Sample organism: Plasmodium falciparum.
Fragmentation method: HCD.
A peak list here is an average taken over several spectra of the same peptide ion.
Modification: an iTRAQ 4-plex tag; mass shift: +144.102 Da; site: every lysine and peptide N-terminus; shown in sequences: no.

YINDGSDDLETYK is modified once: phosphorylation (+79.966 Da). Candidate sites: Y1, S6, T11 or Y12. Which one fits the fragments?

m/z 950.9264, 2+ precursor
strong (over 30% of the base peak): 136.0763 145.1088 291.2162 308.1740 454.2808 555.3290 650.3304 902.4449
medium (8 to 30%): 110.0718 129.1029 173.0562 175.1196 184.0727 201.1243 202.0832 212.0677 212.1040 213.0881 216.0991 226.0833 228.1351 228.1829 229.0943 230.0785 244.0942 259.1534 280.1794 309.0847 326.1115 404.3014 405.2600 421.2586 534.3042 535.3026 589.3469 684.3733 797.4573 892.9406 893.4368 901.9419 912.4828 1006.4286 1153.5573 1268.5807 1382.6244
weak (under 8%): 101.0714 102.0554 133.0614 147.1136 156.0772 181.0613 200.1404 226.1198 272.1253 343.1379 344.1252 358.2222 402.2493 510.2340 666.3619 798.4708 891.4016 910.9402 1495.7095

The modification lies on S6, hence YINDGS(+79.97)DDLETYK. S6 accounts for b1 at 308.1740, b3 at 535.3026 and b4 at 650.3304, which Y1 cannot do. Ion(s) y3 at 555.3290, y5 at 797.4573 and y6 at 912.4828: match for S6, no match for T11. Checked against y2 at 454.2808, y3 at 555.3290 and y5 at 797.4573: S6 fits, no fit for Y12.

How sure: 0.99
Interpreted peaks:
* 291.2162 = y1
* 454.2808 = y2
* 555.3290 = y3
* 684.3733 = y4
* 797.4573 = y5
* 912.4828 = y6
* 308.1740 = b1
* 421.2586 = b2
* 535.3026 = b3
* 650.3304 = b4
* 666.3619 = y4-H2O
* 1153.5573 = y9-H3PO4
* 1268.5807 = y10-H3PO4
* 1382.6244 = y11-H3PO4
* 1495.7095 = y12-H3PO4
* 891.4016 = b7-H3PO4
* 1006.4286 = b8-H3PO4
* 280.1794 = a1
* 901.9419 = p-H3PO4^2
* 173.0562 = int(DG)
* 200.1404 = int(IN-CO)
* 202.0832 = int(ND-CO)
* 228.1351 = int(IN)
* 230.0785 = int(ND)
* 102.0554 = immonium E
* 136.0763 = immonium Y
* 145.1088 = tag ion
* 798.4708 = y5 13C
* 902.4449 = p-H3PO4^2 13C